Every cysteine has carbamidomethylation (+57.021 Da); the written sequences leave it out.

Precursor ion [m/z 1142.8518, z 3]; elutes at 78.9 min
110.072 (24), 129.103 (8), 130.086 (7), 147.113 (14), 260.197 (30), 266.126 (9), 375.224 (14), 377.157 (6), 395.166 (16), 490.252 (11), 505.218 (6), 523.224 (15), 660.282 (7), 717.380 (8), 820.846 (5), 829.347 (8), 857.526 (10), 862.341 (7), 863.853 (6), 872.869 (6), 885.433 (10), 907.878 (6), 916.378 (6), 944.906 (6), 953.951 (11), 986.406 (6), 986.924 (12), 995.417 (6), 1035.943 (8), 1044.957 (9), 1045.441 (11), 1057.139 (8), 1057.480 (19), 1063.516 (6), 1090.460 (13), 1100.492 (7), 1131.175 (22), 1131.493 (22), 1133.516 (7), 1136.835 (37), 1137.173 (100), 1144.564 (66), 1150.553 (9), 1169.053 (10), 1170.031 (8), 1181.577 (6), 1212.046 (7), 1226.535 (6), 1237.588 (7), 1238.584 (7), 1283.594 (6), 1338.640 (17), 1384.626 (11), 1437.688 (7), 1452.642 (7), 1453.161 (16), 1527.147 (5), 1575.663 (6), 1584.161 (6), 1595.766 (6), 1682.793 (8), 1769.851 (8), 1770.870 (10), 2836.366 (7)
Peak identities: 147.11 y1; 260.20 y2; 375.22 y3; 490.25 y4; 717.38 y6; 1063.52 y10; 1150.55 y11; 1237.59 y12; 1338.64 y13; 1437.69 y14; 1595.77 y16; 1682.79 y17; 1769.85 y18; 885.43 y18^2+; 953.95 y19^2+; 1169.05 y23^2+; 1226.54 y24^2+; 1452.64 y28^2+; 1057.14 y30^3+; 395.17 b3; 523.22 b4; 660.28 b5; 862.34 b7; 1090.46 b9; 829.35 b14^2+; 872.87 b15^2+; 916.38 b16^2+; 944.91 b17^2+; 995.42 b18^2+; 1044.96 b19^2+; 1584.16 b30^2+; 129.10 y1-H2O; 130.09 y1-NH3; 1133.52 y11-NH3; 377.16 b3-H2O; 505.22 b4-H2O; 820.85 b14-NH3^2+; 863.85 b15-H2O^2+; 907.88 b16-NH3^2+; 986.41 b18-H2O^2+; 1035.94 b19-H2O^2+; 1575.66 b30-NH3^2+; 1136.84 p-H2O^3+; 1137.17 p-NH3^3+; 266.13 int(QH); 110.07 Imm-H; 1057.48 y30^3+ 13C; 1238.58 y12 13C
Call: EQHQHSDLDSNQTHSSGTVTSSSSTANIDDLK (very high, 99%)
Precursor error: +3.9 ppm
Matched intensity: 72%
From protein: Cytoskeleton-associated protein 5 (CKAP5, Q14008)
Residues: 1990-2021
Stretches of unproven order: E1-Q2, S6-D7, S10-T13, S23-A26, N27-I28

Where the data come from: The sample originates from Homo sapiens. The sample: material: cells; extract: HLA class I bound peptides (immunoprecipitation); fraction: SCX fraction 2. Precursors were fragmented using HCD.